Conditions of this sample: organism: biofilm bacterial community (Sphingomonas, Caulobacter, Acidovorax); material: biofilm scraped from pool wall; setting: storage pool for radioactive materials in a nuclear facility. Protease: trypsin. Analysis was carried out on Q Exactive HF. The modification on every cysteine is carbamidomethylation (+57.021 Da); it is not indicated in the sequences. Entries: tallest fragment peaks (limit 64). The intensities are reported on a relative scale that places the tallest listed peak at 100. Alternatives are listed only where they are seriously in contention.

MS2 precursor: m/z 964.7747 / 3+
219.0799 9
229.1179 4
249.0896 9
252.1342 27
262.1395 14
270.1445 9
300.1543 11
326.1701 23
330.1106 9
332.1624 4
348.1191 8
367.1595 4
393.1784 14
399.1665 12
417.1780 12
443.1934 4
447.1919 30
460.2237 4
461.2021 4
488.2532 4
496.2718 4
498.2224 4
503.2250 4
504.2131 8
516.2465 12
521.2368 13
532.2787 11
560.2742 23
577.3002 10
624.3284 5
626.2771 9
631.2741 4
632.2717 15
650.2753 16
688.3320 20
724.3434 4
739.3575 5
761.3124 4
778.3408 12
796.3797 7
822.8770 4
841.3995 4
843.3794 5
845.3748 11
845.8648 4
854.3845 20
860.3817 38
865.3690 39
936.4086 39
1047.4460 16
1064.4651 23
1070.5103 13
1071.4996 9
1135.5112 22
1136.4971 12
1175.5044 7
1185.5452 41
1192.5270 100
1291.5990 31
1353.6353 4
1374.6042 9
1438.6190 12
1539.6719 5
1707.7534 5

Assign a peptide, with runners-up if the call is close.
#1 VEAM(+15.99)IQGDPLDPATM(+15.99)VGAQASQEQMDK (firm, 99%)

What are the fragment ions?
y2 at 262.1395 | y3 at 393.1784 | y4 at 521.2368 | y5 at 650.2753 | y6 at 778.3408 | y7 at 865.3690 | y8 at 936.4086 | y9 at 1064.4651 | y10 at 1135.5112 | y11 at 1192.5270 | y12 at 1291.5990 | y13 at 1438.6190 | y14 at 1539.6719 | y16 at 1707.7534 | y16++ at 854.3845 | b2 at 229.1179 | b3 at 300.1543 | b4 at 447.1919 | b5 at 560.2742 | b6 at 688.3320 | b8 at 860.3817 | b10 at 1070.5103 | b11 at 1185.5452 | b13 at 1353.6353 | y4-H2O at 503.2250 | y4-NH3 at 504.2131 | y5-H2O at 632.2717 | y6-NH3 at 761.3124 | y9-NH3 at 1047.4460 | y11-NH3 at 1175.5044 | y16-H2O++ at 845.3748 | y16-NH3++ at 845.8648 | b5-CH4SO at 496.2718 | b8-CH4SO at 796.3797 | a5 at 532.2787 | AM(+15.99) internal at 219.0799 | TM(+15.99) internal at 249.0896 | PAT-H2O internal at 252.1342 | PAT internal at 270.1445 | DPL internal at 326.1701 | EAM(+15.99)-H2O internal at 330.1106 | AM(+15.99)I internal at 332.1624 | EAM(+15.99) internal at 348.1191 | PATM(+15.99) internal at 417.1780 | AM(+15.99)IQ internal at 460.2237 | EAM(+15.99)I internal at 461.2021 | PATM(+15.99)V internal at 516.2465

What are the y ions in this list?
y2, y3, y4, y5, y6, y7, y8, y9, y10, y11, y12, y13, y14 and y16.

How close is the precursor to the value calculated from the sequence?
Expected m/z 964.7735; deviation +1.2 ppm.

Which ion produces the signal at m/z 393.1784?
The signal at m/z 393.1784 corresponds to y3, namely the last 3 residues (MDK), charge 1+.

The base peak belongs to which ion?
Peak at m/z 1192.5270, assigned y11: the last 11 residues (GAQASQEQMDK), charge 1+.